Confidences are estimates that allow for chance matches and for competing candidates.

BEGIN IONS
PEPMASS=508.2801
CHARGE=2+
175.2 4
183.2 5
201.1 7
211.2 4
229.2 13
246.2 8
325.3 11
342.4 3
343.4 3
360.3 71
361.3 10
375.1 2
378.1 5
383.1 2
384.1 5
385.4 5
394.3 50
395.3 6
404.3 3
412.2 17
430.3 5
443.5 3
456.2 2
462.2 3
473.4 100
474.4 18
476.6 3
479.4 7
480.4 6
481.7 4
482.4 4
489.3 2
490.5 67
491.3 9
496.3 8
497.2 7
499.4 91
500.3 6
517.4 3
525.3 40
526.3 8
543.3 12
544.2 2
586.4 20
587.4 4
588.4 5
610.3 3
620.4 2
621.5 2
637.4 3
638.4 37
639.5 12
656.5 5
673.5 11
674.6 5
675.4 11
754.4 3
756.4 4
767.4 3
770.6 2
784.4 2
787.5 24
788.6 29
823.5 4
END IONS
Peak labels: y1 at 175.2 | y2 at 246.2 | y3 at 360.3 | y4 at 473.4 | y5 at 586.4 | y6 at 673.5 | y7 at 787.5 | y7 2+ at 394.3 | b2 at 229.2 | b4 at 430.3 | b5 at 543.3 | b2-H2O at 211.2 | b3-H2O at 325.3 | b4-H2O at 412.2 | b5-H2O at 525.3 | b6-H2O at 638.4 | b8-H2O at 823.5 | a2 at 201.1 | prec-H2O 2+ at 499.4 | y3 13C at 361.3 | y4 13C at 474.4 | b5 13C at 544.2 | y5 13C at 587.4 | b6-H2O 13C at 639.5 | y6 13C at 674.6
Interpretation: EVNSLINAR (confidence 0.99)
PTMs: none | Chemical formula: C42H74N14O15 | Theoretical neutral mass: 1014.5458 Da | Precursor error: -0.2 ppm | Explained intensity: 69% | Backbone bonds with an ion: 7 of 8 | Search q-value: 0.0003 | Neutral mass: 1014.546 Da | Stretches of unproven order: E1-V2

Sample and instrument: Organisms in this study: Bathymodiolus thermophilus and Bathymodiolus azoricus. The sample: material: gill tissue. The protease here was trypsin. MS2 resolution: low (0.5 m/z tolerance).